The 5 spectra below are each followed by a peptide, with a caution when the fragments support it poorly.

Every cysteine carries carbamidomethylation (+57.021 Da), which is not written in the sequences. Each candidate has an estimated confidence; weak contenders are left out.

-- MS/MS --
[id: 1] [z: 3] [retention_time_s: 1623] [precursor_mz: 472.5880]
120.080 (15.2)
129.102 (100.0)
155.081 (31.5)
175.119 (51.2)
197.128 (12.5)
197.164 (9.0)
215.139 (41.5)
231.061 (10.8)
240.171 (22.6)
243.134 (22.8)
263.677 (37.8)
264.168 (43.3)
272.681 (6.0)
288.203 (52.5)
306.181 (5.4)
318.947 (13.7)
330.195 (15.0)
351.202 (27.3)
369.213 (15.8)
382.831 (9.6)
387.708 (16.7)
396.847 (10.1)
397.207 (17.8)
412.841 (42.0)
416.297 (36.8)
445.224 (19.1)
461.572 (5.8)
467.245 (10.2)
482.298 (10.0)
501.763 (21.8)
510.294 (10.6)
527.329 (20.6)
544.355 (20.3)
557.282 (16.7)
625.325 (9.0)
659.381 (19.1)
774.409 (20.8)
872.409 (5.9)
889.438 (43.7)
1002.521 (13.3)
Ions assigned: 175.119 [y1]; 288.203 [y2]; 416.297 [y3]; 544.355 [y4]; 272.681 [y4^2]; 659.381 [y5]; 330.195 [y5^2]; 774.409 [y6]; 387.708 [y6^2]; 889.438 [y7]; 445.224 [y7^2]; 1002.521 [y8]; 501.763 [y8^2]; 527.329 [y4-17]; 557.282 [y9-18^2]; 397.207 [b3-17]; 510.294 [b4-17]; 625.325 [b5-17]; 215.139 [int(LE-28)]; 231.061 [int(DD)]; 243.134 [int(LE)]
Candidates: {"(carb)-KLEIDDDQKLR": "85%"}
Calculated mass: 1414.7416 Da | Observed mass: 1414.742 Da

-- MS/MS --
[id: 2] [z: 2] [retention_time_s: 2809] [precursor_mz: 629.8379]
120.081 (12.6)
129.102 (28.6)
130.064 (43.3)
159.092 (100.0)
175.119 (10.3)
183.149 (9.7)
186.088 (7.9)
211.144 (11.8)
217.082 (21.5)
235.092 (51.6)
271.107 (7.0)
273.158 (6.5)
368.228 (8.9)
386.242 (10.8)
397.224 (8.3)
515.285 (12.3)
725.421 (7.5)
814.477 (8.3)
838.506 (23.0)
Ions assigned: 235.092 [y2]; 273.158 [b3]; 386.242 [b4]; 515.285 [b5]; 725.421 [b7]; 838.506 [b8]; 217.082 [y2-18]; 368.228 [b4-18]; 183.149 [int(LP-28)]; 211.144 [int(LP)]; 397.224 [int(PLW)]; 159.092 [imm. W]
Candidates: {"SGKIELPLWTD": "99%"}
Calculated mass: 1257.6605 Da | Observed mass: 1257.661 Da | Peptide ends: one end was not made by the enzyme

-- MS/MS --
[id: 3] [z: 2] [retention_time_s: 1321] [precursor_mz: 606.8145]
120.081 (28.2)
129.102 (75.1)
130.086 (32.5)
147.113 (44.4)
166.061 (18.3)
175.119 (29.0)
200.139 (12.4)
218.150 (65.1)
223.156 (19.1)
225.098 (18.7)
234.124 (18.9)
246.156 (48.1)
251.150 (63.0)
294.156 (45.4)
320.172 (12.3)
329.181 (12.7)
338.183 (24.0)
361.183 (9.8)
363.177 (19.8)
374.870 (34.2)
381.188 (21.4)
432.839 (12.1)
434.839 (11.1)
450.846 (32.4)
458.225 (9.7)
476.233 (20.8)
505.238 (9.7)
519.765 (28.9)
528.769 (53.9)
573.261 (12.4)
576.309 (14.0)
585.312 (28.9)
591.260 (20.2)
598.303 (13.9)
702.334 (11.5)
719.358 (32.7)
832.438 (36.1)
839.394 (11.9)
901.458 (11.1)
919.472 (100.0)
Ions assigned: 147.113 [y1]; 218.150 [y2]; 476.233 [y4]; 591.260 [y5]; 719.358 [y6]; 832.438 [y7]; 919.472 [y8]; 528.769 [y9^2]; 294.156 [b2]; 381.188 [b3]; 130.086 [y1-17]; 200.139 [y2-18]; 329.181 [y3-18]; 458.225 [y4-18]; 702.334 [y6-17]; 901.458 [y8-18]; 519.765 [y9-18^2]; 363.177 [b3-18]; 129.102 [a1]; 598.303 [parent-17^2]; 225.098 [int(HS)]; 320.172 [int(HSI-18)]; 338.183 [int(HSI)]
Candidates: {"(carb)-LHSIKDEEAK": "90%"}
Calculated mass: 1211.6146 Da | Observed mass: 1211.614 Da

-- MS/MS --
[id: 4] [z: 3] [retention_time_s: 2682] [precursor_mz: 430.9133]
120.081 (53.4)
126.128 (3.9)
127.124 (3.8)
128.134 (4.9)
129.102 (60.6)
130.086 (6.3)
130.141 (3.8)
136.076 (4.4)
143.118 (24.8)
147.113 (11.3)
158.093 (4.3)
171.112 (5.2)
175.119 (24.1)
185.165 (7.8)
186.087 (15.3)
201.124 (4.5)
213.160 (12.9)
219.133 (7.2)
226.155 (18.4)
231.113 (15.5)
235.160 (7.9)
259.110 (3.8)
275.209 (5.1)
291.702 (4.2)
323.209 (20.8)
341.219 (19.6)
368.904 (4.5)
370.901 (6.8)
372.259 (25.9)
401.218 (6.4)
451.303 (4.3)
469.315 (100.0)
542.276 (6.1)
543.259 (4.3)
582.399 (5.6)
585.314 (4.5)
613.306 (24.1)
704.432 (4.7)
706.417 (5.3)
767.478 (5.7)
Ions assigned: 147.113 [y1]; 213.160 [b2]; 341.219 [b4]; 469.315 [b5]; 235.160 [b5^2]; 582.399 [b6]; 291.702 [b6^2]; 129.102 [y1-18]; 130.086 [y1-17]; 323.209 [b4-18]; 451.303 [b5-18]; 226.155 [b5-18^2]; 185.165 [a2]
Candidates: {"VIAGKLSSGGCIK at M+1": "30%"}
Observed mass: 1289.718 Da (M+1 peak)

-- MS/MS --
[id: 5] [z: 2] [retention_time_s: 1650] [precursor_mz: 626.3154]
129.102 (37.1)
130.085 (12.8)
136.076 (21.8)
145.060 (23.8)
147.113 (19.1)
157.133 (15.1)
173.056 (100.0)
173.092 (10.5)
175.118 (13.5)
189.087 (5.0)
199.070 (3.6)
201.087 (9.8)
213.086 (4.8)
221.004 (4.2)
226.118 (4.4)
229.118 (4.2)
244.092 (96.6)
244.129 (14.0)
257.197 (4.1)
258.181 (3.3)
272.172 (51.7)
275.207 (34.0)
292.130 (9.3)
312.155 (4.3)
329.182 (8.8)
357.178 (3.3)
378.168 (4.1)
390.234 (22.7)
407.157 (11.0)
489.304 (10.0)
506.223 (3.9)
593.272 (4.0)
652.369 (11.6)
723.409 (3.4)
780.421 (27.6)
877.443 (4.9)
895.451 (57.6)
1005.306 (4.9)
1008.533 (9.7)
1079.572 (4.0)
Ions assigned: 147.113 [y1]; 275.207 [y2]; 390.234 [y3]; 489.304 [y4]; 652.369 [y5]; 723.409 [y6]; 780.421 [y7]; 895.451 [y8]; 1008.533 [y9]; 1079.572 [y10]; 173.056 [b1]; 244.092 [b2]; 357.178 [b3]; 129.102 [y1-18]; 130.085 [y1-17]; 257.197 [y2-18]; 258.181 [y2-17]; 877.443 [y8-18]; 145.060 [a1]; 329.182 [a3]; 229.118 [int(ID)]; 244.129 [int(DK)]; 292.130 [int(GAY)]; 378.168 [int(YVD)]; 407.157 [int(DGAY)]; 136.076 [imm. Y]
Candidates: {"(carb)-EAIDGAYVDKK": "90%"}
Calculated mass: 1250.6143 Da | Source protein: Small ribosomal subunit protein uS17z (RPS11A, P16181) | Observed mass: 1250.616 Da

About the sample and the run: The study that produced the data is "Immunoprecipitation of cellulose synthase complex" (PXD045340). Sample from Arabidopsis thaliana. Sample conditions: material: seedlings; genotype: expressing LTi6b-GFP; treatment: control bait LTi6b-GFP; time: 10 days old; extract: GFP-Trap immunoprecipitation, on-bead trypsin digest. The sample was digested using trypsin. Measured on Q Exactive (HCD).